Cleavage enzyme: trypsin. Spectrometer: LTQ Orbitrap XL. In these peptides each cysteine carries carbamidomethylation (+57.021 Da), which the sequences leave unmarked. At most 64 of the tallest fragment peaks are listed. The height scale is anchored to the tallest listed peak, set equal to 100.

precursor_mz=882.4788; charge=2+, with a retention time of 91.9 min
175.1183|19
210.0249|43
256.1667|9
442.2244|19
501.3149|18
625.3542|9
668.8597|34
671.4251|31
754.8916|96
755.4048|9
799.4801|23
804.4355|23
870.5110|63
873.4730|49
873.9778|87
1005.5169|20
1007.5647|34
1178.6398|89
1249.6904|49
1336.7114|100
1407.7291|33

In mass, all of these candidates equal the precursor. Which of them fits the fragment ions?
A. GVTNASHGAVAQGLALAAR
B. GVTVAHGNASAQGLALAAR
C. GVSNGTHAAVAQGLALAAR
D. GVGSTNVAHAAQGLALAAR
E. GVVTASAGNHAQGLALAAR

E; GVVTASAGNHAQGLALAAR. The b and y ion matches total 6 for A, 9 for B, 6 for C, 6 for D and 14 for E.

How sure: 99%
Assignments: y14 (1336.7114), y16^2 (754.8916), y12 (1178.6398), parent-NH3^2 (873.9778), y9 (870.5110), parent-H2O^2 (873.4730), y13 (1249.6904), y14^2 (668.8597), y10 (1007.5647), y15 (1407.7291), y7 (671.4251), y17^2 (804.4355), y8 (799.4801), y1 (175.1183), y5 (501.3149), b3 (256.1667)